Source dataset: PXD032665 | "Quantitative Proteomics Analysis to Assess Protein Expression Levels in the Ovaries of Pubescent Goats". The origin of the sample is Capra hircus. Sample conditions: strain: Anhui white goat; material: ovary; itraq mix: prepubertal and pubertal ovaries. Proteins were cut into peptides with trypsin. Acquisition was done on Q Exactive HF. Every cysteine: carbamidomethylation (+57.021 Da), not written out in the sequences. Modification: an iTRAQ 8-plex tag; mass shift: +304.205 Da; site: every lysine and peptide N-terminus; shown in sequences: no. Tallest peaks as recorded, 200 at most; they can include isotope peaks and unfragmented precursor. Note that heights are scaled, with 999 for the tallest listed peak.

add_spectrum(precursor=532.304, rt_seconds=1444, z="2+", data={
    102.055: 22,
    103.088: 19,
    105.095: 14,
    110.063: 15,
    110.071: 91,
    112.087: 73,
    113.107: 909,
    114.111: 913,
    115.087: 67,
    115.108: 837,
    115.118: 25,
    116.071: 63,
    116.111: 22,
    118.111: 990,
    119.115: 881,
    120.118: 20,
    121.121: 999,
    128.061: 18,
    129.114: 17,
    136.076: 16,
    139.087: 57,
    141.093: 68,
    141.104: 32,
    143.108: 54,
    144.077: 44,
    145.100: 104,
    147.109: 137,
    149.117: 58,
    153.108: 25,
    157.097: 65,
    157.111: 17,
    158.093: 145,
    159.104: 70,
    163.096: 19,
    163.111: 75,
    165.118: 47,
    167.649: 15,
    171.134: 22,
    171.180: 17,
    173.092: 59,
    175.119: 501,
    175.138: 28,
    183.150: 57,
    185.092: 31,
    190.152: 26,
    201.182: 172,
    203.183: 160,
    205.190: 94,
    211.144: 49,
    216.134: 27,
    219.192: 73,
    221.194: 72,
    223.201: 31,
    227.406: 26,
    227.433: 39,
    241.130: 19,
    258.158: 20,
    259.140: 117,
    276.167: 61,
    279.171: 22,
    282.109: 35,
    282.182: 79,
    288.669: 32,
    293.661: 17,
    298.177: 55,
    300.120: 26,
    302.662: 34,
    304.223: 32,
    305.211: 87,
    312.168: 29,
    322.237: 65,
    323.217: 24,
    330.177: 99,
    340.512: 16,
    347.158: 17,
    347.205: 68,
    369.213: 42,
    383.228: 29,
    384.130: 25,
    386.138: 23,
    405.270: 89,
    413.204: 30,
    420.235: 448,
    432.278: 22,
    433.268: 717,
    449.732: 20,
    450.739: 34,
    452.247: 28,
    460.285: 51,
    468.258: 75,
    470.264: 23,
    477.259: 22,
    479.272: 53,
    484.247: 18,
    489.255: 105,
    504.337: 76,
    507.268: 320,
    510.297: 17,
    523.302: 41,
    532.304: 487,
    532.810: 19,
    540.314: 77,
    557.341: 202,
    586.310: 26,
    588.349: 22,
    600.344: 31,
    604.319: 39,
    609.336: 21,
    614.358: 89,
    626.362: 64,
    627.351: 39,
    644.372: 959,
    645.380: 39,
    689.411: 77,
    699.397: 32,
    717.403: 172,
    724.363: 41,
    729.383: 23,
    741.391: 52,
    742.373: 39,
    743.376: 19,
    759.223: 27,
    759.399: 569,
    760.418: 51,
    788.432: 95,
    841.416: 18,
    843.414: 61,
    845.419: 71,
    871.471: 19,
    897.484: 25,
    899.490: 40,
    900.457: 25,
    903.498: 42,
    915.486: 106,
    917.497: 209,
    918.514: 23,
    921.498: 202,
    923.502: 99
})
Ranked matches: {"DSPLATR": 0.99}
Modifications: only the fixed ones; Formula: C38[13C]7H78N13[15N]O15; Matched intensity: 66%; Bond coverage: 6 of 6; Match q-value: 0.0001; Taxon: Capra hircus; Measured neutral mass: 1062.593 Da; Order taken from the database: none
Labelled peaks: 112.087 Imm-R-NH3, 113.107 tag reporter, 114.111 tag reporter, 115.108 tag reporter, 115.118 tag reporter, 116.111 tag reporter, 118.111 tag reporter, 119.115 tag reporter, 120.118 tag reporter, 121.121 tag reporter, 157.097 int. SP-CO, 158.093 y1-NH3, 173.092 int. AT, 175.119 y1, 183.150 int. PL-CO, 185.092 int. SP, 211.144 int. PL, 258.158 y2-H2O, 259.140 y2-NH3, 276.167 y2, 279.171 y5^2, 282.182 int. PLA, 305.211 cleaved tag, 330.177 y3-NH3, 347.205 y3, 369.213 int. SPLA, 383.228 int. PLAT, 420.235 b1, 460.285 y4, 479.272 a2, 489.255 b2-H2O, 507.268 b2, 523.302 p-H2O^2, 532.304 p^2, 532.810 p^2+i, 540.314 y5-NH3, 557.341 y5, 586.310 b3-H2O, 604.319 b3, 626.362 y6-H2O, 627.351 y6-NH3, 644.372 y6, 645.380 y6+i, 689.411 a4, 699.397 b4-H2O, 717.403 b4, 788.432 b5, 871.471 b6-H2O